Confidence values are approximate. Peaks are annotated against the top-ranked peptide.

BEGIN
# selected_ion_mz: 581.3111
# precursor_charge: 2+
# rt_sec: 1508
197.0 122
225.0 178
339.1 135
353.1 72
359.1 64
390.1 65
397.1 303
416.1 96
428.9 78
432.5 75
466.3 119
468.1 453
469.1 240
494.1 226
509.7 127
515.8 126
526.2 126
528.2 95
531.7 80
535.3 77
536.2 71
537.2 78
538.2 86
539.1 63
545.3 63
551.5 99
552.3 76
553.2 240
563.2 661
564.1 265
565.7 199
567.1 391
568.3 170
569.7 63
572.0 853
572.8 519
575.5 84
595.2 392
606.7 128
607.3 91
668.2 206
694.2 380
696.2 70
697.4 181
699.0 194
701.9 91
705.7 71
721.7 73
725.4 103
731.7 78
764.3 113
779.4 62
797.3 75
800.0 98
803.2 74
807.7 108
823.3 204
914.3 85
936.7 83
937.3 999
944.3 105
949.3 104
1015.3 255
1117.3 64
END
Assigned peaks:
- y4, 494.1
- y5, 595.2
- y6, 694.2
- b5, 468.1
- b6, 567.1
- b7, 668.2
- b10, 1015.3
- y3-NH3, 390.1
- p-H2O++, 572.0
- b6 isotope, 568.3
Best candidate: SGIPIVTSPYQ (confidence 95%)
Modified residues: none | Molecular formula: C53H84N12O17 | Backbone bonds with an ion: 4 of 10 | From protein: Complement C3 (C3, P01024) | Position in protein: 344-354 | Taxon: Homo sapiens | Precursor neutral mass: 1160.608 Da | Termini: one end was not made by the enzyme | Order not fixed by the main ion series: S1-I5, S8-Y10

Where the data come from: The specimen is from Homo sapiens. The digesting enzyme was trypsin. The mass spectrometer was LTQ Orbitrap Velos. Expect fragment mass errors of up to 0.5 m/z.